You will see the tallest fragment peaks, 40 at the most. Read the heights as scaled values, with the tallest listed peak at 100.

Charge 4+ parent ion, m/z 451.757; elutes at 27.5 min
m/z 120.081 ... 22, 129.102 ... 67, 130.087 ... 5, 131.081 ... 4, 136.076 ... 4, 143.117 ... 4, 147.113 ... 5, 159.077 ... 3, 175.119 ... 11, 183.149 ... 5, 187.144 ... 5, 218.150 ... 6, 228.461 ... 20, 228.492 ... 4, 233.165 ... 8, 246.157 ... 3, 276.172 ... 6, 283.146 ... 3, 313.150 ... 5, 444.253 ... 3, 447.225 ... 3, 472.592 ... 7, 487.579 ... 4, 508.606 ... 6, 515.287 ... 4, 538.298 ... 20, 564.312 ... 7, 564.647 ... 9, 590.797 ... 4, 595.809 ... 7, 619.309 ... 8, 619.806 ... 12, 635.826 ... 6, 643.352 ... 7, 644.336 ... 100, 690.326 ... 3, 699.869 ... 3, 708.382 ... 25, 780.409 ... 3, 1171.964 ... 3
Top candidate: IFKKPDSTATERAIAR - 0.99
Mods: none
Elemental formula: C79H134N24O24
Share of listed intensity explained: 56%
Bonds covered: 9 of 15
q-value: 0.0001
Measured neutral mass: 1802.999 Da
Order taken from the database: S7-T8, A9-I14
Ions assigned: immonium F 120.08; y1 175.12; a2 233.17; y2 246.16; internal FK 276.17; y8++ 444.25; y13+++ 472.59; y14+++ 515.29; y10++ 538.30; y15+++ 564.31; y15+++ isotope 564.65; y11++ 595.81; y12-NH3++ 635.83; y12++ 644.34; y13-NH3++ 699.87; y13++ 708.38

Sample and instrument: Derived from Homo sapiens. Conditions of this sample: strain: HEK-293T; material: nuclear extract; extract: mNeonGreen-Trap immunoprecipitation. The proteins underwent trypsin digestion. These are HCD spectra acquired on Orbitrap Exploris 480.